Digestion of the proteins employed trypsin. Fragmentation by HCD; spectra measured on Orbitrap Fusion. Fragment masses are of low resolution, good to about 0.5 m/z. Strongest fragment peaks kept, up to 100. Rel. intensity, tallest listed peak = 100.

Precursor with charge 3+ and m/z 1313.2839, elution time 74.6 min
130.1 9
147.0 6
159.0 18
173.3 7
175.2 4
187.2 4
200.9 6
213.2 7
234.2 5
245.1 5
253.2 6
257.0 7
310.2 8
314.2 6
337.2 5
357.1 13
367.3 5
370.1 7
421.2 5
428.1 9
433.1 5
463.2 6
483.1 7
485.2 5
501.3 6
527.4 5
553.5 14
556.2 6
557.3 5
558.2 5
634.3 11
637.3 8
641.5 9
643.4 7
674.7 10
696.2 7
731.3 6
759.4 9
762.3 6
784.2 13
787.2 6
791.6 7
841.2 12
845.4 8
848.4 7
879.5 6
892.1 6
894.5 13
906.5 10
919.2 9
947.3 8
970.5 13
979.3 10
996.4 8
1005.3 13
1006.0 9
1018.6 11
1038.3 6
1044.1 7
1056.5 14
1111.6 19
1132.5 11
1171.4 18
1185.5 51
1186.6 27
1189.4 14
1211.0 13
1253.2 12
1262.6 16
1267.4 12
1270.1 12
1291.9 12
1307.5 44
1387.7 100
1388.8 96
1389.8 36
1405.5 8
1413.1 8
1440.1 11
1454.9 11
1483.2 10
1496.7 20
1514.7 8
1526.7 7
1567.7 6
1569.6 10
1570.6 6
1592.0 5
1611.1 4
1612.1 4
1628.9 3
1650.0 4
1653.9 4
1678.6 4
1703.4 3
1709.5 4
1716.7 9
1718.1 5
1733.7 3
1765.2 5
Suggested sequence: [Gln->pyro-Glu]-QVTDGRSNNTEPTWFPDSQNLAFTSDQAGRPQVYK, probability 0.90
Molecular formula: C171H253N49O59 | Theoretical neutral mass: 3936.8303 Da | Backbone bonds with an ion: 12 of 34 | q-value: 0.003 | Order not shown by the fragments: Q1-R6, S7-N8, N9-T10, E11-W14, P16-D17, S18-L21, F23-R30, P31-Q32
Peak identities: 130.1 (y_1-NH3), 147.0 (y_1), 159.0 (immonium W), 310.2 (y_2), 421.2 (b_8²⁺), 634.3 (y_5), 841.2 (b_8 or y_15²⁺), 1005.3 (y_18²⁺), 1038.3 (b_10-H2O), 1056.5 (b_10), 1111.6 (y_20²⁺), 1171.4 (y_31³⁺ or b_32-H2O³⁺), 1185.5 (b_11 or y_21²⁺), 1307.5 (precursor-H2O³⁺), 1483.2 (y_26-H2O²⁺), 1496.7 (y_13), 1567.7 (y_14), 1569.6 (b_14), 1570.6 (b_14+i), 1650.0 (y_29²⁺), 1716.7 (b_15), 1765.2 (b_32²⁺)